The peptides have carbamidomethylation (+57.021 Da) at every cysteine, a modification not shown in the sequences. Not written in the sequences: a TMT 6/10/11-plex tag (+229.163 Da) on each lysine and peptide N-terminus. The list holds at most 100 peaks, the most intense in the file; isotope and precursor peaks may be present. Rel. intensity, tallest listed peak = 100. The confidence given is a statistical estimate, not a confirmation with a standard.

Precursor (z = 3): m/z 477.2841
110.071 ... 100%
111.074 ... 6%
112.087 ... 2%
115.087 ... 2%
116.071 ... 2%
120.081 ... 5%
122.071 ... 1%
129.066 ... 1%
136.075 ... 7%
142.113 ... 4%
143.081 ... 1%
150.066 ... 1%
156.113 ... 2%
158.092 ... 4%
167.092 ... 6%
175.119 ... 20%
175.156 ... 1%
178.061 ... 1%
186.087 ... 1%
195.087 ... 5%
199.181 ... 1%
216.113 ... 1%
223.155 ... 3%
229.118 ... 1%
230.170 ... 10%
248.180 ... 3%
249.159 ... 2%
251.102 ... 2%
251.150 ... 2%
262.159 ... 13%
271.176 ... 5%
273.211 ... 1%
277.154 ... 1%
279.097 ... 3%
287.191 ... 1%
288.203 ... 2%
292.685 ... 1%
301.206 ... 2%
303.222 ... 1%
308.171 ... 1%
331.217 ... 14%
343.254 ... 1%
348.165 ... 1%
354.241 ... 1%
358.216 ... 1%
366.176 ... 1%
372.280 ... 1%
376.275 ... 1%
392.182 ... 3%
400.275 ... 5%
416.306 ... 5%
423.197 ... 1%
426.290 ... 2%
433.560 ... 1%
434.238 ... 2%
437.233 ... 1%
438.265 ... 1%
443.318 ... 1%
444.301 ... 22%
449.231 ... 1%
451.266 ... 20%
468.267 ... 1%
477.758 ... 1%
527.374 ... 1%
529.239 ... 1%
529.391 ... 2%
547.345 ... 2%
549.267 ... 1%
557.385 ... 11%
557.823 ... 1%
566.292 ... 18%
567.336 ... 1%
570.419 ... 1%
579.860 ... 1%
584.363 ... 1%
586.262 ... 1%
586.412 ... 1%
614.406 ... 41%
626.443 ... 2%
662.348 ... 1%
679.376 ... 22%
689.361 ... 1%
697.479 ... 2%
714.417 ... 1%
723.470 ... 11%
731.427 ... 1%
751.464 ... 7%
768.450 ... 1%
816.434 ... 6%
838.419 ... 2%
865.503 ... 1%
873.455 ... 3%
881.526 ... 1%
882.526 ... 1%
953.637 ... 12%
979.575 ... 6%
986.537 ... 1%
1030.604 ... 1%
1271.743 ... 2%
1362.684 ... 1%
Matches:
* TLLGHLDYIR (0.99)
PTMs: only the fixed ones; Theoretical neutral mass: 1428.8292 Da; Error: +0.9 ppm; Share of listed intensity explained: 80%; Bonds covered: 9 of 9; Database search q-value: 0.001; Protein: Coatomer subunit alpha (NEMVEDRAFT_v1g187173, A7S9A4); Position in protein: 88-97; Taxon: Nematostella vectensis; Observed mass: 1428.830 Da; Cleavage: one end was not made by the enzyme
Fragment matches: imm. H at 110.071, imm. H isotope at 111.074, imm. R-NH3 at 112.087, imm. Y at 136.075, y1-NH3+ at 158.092, internal-GH-CO at 167.092, y1+ at 175.119, internal-GH at 195.087, internal-HL-CO at 223.155, internal-LD at 229.118, intact tag at 230.170, internal-YI-CO at 249.159, internal-DY-CO at 251.102, internal-HL at 251.150, y2-NH3+ at 271.176, internal-YI at 277.154, internal-DY at 279.097, y2+ at 288.203, a1+ at 303.222, internal-LGH at 308.171, b1+ at 331.217, internal-HLD at 366.176, internal-LDY at 392.182, a2+ at 416.306, internal-GHLD at 423.197, b2-H2O+ at 426.290, y3-NH3+ at 434.238, y7++ at 437.233, b2+ at 444.301, y3+ at 451.266, internal-HLDY at 529.239, a3+ at 529.391, y4-NH3+ at 549.267, b3+ at 557.385, y4+ at 566.292, a4+ at 586.412, b4+ at 614.406, y5-NH3+ at 662.348, y5+ at 679.376, a5+ at 723.470, b5+ at 751.464, y6+ at 816.434, y7+ at 873.455, b7+ at 979.575, y8+ at 986.537

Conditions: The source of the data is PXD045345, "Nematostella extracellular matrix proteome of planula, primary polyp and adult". The sample was prepared from Nematostella vectensis. Sample details: material: decellularized mesoglea (extracellular matrix). Proteins were digested with trypsin. Spectra from Q Exactive.